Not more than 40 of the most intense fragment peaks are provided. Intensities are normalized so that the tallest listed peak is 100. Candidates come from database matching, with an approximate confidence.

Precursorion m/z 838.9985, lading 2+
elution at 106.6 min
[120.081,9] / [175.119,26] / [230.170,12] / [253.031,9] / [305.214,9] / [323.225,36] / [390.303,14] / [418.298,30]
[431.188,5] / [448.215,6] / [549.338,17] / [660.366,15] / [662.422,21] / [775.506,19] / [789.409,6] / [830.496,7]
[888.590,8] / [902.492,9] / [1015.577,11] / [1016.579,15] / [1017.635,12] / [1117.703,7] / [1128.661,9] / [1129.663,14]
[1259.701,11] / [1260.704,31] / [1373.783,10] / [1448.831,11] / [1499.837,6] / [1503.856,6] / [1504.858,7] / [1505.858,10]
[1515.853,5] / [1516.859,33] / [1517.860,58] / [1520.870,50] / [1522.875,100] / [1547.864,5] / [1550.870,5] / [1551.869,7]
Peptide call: (+304.21)-LMLLLEVISGER
Chance of being right: 99%
PTMs: a TMTpro tag on the N-terminus
Theoretical neutral mass: 1675.9867 Da
Error: -2.5 ppm
Share of listed intensity explained: 33%
Bond coverage: 8 of 11
Observed mass: 1675.982 Da
Residues whose order the peaks leave open: V7-I8, S9-E11
Fragment ions: b1 at 418.298 | y1 at 175.119 | b3 at 662.422 | b4 at 775.506 | b2 at 549.338 | y6 at 660.366 | a1 at 390.303 | b6 at 1017.635 | y9 at 1015.577 | y11 at 1259.701 | intact tag at 305.214 | y8 at 902.492 | y10 at 1128.661 | b5 at 888.590 | y4 at 448.215 | y7 at 789.409 | y4-NH3 at 431.188

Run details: The sample analysed here came from Homo sapiens. Protease used: trypsin. Setup: Orbitrap Exploris 480, HCD.